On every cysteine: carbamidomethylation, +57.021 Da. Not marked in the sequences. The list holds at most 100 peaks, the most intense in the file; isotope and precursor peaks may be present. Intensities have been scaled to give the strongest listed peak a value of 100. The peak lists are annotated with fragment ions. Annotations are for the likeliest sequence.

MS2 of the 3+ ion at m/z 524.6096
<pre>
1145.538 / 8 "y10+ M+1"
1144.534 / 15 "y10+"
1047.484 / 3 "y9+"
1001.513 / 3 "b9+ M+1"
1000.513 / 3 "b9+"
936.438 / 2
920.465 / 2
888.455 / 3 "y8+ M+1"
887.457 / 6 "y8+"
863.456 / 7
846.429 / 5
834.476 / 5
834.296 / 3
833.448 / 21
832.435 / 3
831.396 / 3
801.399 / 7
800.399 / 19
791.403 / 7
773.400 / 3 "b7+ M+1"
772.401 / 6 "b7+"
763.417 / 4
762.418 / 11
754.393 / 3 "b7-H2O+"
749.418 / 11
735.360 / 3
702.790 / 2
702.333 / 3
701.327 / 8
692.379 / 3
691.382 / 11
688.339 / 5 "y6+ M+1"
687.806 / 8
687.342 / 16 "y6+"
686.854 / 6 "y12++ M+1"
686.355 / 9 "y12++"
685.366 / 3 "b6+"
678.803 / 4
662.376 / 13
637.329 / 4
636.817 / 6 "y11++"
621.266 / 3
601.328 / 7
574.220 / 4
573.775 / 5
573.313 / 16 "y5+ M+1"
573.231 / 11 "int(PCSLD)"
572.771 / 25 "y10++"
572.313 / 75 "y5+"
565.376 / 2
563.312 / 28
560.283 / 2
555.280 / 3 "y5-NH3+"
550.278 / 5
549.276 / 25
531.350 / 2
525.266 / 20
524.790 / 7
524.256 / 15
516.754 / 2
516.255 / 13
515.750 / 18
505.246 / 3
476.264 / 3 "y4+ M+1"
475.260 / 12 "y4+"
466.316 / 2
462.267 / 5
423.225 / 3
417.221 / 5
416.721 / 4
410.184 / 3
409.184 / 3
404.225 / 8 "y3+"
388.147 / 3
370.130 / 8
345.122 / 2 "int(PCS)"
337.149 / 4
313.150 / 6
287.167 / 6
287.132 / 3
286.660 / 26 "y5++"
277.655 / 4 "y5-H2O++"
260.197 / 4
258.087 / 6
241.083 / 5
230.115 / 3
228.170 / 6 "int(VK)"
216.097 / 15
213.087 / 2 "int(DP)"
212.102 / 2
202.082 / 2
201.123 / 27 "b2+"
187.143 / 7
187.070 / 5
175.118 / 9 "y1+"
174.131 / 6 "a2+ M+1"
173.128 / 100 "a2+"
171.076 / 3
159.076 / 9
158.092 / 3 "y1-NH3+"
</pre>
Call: TVVKPCSLDPATQR (99%)
Modifications: only the fixed ones
Monoisotopic mass: 1570.8137 Da
Cleavages seen: 11 of 13
Protein: Poly [ADP-ribose] polymerase (Parp3, G3H896)
Residues: 172-185
Taxon: Cricetulus griseus
Neutral mass: 1570.807 Da
Likely co-fragmented peptide: DANSVTSSLR/2 at m/z 525.26, with 187.070 -> b2+; 388.147 -> b4+; 462.267 -> y4+; 563.312 -> y5+; 662.376 -> y6+; 749.418 -> y7+; 863.456 -> y8+

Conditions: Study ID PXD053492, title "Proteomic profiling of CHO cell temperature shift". The material is from Cricetulus griseus. The study asks how lowering culture temperature changes the proteome of a monoclonal antibody-producing CHO-K1 cell line. Shake-flask cultures were grown at 37 °C, and after 48 h some flasks were shifted to 31 °C while the others stayed at 37 °C. Cells were sampled for label-free LC-MS/MS proteomics. Sample details: strain: CHO-K1 (monoclonal antibody producing); material: cells; medium: SFM-II; treatment: temperature shift to 31 °C. Peptides were produced with trypsin as the protease. MS instrument: Orbitrap Eclipse | fragmentation: HCD.